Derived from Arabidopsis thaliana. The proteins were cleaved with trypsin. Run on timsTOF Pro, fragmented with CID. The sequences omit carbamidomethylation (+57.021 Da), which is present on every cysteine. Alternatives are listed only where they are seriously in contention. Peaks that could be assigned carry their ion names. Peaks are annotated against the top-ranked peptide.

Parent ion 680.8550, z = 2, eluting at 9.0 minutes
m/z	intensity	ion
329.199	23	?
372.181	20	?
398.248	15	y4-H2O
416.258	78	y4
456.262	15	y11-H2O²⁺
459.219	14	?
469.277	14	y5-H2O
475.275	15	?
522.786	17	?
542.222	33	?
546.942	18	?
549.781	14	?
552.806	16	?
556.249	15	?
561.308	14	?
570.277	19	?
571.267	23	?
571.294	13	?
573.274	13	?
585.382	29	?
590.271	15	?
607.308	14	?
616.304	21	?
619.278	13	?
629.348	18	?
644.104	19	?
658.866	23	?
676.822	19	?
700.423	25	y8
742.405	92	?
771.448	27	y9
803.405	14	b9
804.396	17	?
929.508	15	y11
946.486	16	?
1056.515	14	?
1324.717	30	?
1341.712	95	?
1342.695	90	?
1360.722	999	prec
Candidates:
- KTDSSAAAAAAPATK: more likely than not